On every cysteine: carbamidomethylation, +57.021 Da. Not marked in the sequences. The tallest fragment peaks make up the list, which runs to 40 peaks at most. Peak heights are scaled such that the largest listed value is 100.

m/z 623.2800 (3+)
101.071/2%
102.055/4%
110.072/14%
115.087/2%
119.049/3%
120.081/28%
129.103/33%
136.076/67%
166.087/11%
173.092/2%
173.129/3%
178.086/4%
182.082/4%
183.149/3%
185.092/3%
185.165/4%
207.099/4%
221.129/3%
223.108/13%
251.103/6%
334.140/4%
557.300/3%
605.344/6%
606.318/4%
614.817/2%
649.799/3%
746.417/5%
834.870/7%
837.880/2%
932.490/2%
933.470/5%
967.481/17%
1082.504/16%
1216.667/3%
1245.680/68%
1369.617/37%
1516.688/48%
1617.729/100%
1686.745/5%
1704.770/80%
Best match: YSTFATDDRREGMTAF
Est. probability: 99%
Close rivals: nothing close
Explained intensity: 70%
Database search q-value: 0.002
Taxon: Mus musculus
Labelled peaks: 1617.729: y14 | 1704.770: y15 | 136.076: Imm-Y | 1516.688: y13 | 1369.617: y12 | 120.081: Imm-F | 967.481: y8 | 1082.504: y9 | 223.108: a2 | 166.087: y1 | 251.103: b2 | 1686.745: y15-H2O | 102.055: Imm-E | 334.140: b3-H2O | 649.799: y11^2 | 173.092: AT internal

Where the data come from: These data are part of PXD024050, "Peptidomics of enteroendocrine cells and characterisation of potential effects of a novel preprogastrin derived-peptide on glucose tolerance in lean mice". The sample derives from Mus musculus. The samples were not digested with a protease. MS/MS acquired on Q Exactive.